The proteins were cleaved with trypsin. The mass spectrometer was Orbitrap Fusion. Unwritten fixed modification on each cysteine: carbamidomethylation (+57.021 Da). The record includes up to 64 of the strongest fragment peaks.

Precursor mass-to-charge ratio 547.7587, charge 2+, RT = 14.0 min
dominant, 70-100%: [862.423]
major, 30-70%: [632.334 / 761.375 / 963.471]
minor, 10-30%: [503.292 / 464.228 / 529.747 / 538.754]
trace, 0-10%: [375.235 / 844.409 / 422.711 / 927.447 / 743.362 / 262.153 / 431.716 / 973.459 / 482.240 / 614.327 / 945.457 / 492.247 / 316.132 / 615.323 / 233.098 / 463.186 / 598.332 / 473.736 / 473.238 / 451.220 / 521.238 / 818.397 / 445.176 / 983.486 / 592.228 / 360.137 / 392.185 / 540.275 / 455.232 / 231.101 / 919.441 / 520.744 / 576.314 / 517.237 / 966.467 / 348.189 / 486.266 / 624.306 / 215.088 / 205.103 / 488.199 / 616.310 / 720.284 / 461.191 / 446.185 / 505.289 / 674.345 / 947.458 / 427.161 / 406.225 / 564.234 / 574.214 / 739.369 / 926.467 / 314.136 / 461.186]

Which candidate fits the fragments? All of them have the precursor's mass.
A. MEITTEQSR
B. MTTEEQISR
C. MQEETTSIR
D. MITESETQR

B.

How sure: high
Peak annotations:
| m/z | ion |
|---|---|
| 262.153 | y2 |
| 375.235 | y3 |
| 503.292 | y4 |
| 632.334 | y5 |
| 761.375 | y6 |
| 862.423 | y7 |
| 431.716 | y7²⁺ |
| 963.471 | y8 |
| 482.240 | y8²⁺ |
| 233.098 | b2 |
| 463.186 | b4 |
| 592.228 | b5 |
| 720.284 | b6 |
| 486.266 | y4-NH3 |
| 614.327 | y5-H2O |
| 743.362 | y6-H2O |
| 844.409 | y7-H2O |
| 422.711 | y7-H2O²⁺ |
| 945.457 | y8-H2O |
| 473.238 | y8-H2O²⁺ |
| 215.088 | b2-H2O |
| 316.132 | b3-H2O |
| 445.176 | b4-H2O |
| 574.214 | b5-H2O |
| 205.103 | a2 |
| 564.234 | a5 |
| 538.754 | precursor-H2O²⁺ |
| 360.137 | internal-TEE |
| 461.186 | internal-TTEE |
| 488.199 | internal-TEEQ |
| 473.736 | y8-H2O²⁺+i |